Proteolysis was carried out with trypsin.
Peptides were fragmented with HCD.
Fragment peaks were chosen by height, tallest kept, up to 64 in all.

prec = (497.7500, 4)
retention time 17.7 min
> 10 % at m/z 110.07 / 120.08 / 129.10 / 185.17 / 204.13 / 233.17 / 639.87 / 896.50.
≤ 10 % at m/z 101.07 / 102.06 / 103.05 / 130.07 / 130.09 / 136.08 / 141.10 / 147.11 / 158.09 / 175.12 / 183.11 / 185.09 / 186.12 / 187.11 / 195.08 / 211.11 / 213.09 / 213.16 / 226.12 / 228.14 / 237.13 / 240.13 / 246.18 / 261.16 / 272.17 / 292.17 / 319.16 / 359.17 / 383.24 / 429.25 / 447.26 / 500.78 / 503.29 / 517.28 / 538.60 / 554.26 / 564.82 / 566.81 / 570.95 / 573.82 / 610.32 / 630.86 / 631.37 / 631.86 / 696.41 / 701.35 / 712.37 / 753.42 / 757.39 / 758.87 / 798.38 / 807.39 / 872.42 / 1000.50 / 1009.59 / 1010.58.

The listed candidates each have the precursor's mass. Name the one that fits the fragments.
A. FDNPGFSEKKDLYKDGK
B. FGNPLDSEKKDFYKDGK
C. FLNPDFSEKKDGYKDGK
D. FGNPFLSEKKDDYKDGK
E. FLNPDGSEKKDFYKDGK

Choice E (FLNPDGSEKKDFYKDGK). Count the b and y ions that match: 5 for A, 8 for B, 10 for C, 5 for D and 13 for E.

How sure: 99%
Peak identities: 102.06: Imm-E, 120.08: Imm-F, 129.10: y1-H2O, 130.09: y1-NH3, 136.08: Imm-Y, 147.11: y1, 185.09: int PD-CO, 186.12: y2-H2O, 187.11: y2-NH3, 204.13: y2, 213.09: int PD, 228.14: int LN, 233.17: a2, 261.16: b2, 292.17: int YK, 319.16: y3, 429.25: y4-H2O, 447.26: y4, 538.60: y14^3+, 554.26: int KDFY, 610.32: y5, 701.35: y12^2+, 757.39: y6, 758.87: y13^2+, 798.38: y14-H2O^2+, 807.39: y14^2+, 872.42: y7, 1000.50: y8